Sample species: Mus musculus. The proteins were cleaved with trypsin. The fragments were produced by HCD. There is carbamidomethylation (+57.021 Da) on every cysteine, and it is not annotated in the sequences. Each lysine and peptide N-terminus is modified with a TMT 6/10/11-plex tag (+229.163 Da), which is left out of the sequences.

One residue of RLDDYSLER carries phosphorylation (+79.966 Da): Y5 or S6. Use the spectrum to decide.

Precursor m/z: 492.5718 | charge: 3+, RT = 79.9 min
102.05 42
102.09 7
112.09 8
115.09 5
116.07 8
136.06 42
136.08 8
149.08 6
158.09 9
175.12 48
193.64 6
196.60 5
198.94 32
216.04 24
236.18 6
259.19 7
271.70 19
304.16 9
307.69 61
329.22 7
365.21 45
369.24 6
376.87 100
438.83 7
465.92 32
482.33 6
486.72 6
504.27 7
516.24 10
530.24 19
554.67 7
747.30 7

The signal assigned to b5²⁺ at 486.72 and y4 at 504.27 is compatible with Y5 and not with S6. The modified site is Y5, giving RLDDY(+79.97)SLER.

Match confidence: 99%
Peak labels: 307.69 = b3²⁺, 175.12 = y1, 365.21 = b4²⁺, 102.05 = E immonium, 216.04 = Y(ph) immonium, 530.24 = b6²⁺, 158.09 = y1-NH3, 304.16 = y2, 112.09 = R-NH3 immonium, 136.08 = Y immonium, 747.30 = y5, 504.27 = y4, 486.72 = b5²⁺, 193.64 = b1²⁺, 482.33 = b2-NH3